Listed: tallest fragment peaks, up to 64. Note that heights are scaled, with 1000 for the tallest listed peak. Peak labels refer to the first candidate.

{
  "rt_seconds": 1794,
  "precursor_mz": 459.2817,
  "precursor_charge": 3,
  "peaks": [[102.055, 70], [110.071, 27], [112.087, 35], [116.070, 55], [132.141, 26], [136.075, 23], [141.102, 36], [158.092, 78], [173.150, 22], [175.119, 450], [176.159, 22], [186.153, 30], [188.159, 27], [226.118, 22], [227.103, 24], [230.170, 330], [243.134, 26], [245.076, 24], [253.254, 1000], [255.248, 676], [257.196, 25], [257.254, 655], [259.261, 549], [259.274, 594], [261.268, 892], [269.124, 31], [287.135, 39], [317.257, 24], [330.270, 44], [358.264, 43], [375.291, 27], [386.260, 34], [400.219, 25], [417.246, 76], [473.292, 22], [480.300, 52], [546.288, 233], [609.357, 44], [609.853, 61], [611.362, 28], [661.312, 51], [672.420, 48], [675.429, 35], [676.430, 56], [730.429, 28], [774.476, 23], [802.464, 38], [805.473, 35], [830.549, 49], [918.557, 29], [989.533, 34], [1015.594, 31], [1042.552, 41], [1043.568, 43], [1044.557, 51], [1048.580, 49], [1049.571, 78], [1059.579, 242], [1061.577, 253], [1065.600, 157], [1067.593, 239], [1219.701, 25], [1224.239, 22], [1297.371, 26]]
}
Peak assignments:
- 175.119: y1 +R
- 417.246: y3 +LE
- 546.288: y4 +E
- 661.312: y5 +D
- 358.264: b1 +[TMT6plex]-K
- 830.549: b3 +K[TMT6plex]D
- 480.300: b4++ +E
- 158.092: y1-NH3
- 287.135: y2-NH3
- 400.219: y3-NH3
- 330.270: a1
- 102.055: immonium E
- 112.087: immonium R-NH3
- 230.170: tag ion
Peptide call: [TMT6plex]-KK[TMT6plex]DELER, 0.55 or K[TMT6plex]K[TMT6plex]DELER, 0.15
Positional isomers that this scan does not fully resolve.
Neutral mass: 1374.823 Da

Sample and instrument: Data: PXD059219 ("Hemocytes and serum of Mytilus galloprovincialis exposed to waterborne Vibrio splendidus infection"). Origin (species): Mytilus galloprovincialis. The peptides result from digestion with trypsin. Spectra were acquired on LTQ Orbitrap Elite.